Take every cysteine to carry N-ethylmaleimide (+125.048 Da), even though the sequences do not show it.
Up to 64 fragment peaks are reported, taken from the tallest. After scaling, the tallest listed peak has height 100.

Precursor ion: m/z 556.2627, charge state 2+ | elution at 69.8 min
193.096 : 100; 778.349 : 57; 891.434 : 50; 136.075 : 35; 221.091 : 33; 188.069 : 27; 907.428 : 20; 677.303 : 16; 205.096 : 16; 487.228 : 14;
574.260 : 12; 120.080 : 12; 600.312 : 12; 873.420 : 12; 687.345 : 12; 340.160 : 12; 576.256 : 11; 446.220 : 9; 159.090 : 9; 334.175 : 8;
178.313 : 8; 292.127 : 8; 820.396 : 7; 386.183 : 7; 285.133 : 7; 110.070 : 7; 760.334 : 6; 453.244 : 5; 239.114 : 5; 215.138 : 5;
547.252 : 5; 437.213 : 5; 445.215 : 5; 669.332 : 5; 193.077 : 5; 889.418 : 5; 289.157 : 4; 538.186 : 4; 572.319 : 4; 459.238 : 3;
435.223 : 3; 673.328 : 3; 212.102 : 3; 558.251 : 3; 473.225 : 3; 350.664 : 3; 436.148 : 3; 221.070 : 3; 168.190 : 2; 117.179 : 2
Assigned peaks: 110.070 immonium H, 120.080 immonium F, 136.075 immonium Y, 159.090 immonium W, 193.096 a2+, 205.096 y1+, 215.138 internal-LT, 221.091 b2+, 239.114 internal-TH, 285.133 internal-HF, 292.127 y2+, 334.175 b3+, 340.160 internal-TTH, 386.183 internal-THF, 435.223 b4+, 437.213 y7-H2O++, 445.215 b8-H2O++, 446.220 y7++, 453.244 internal-LTTH, 487.228 internal-TTHF, 547.252 prec-H2O++, 558.251 y4-H2O+, 576.256 y4+, 673.328 b6+, 677.303 y5+, 760.334 y6-H2O+, 778.349 y6+, 820.396 b7+, 873.420 y7-H2O+, 889.418 b8-H2O+, 891.434 y7+, 907.428 b8+
Assignment: GYLTTHFSW, 99%
Precursor mass error: -2.3 ppm
Backbone bonds with an ion: 7 of 8
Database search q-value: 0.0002
Neutral mass: 1110.511 Da

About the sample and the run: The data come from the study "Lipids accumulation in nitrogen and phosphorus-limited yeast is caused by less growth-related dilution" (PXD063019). The study covers Yarrowia lipolytica and Rhodotorula toruloides. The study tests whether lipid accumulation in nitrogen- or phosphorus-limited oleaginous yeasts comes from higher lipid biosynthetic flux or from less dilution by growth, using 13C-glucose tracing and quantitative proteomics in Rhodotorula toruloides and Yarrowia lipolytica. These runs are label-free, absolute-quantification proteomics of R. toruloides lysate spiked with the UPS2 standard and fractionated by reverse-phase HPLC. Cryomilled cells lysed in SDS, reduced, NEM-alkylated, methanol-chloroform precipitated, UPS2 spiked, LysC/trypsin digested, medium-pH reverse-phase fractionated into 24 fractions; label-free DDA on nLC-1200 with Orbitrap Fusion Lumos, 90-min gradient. Recorded for this sample: strain: IFO0880; material: cells; method: label-free data-dependent acquisition, Orbitrap Fusion Lumos. Proteolytic enzyme: trypsin. Peptide fragmentation: HCD.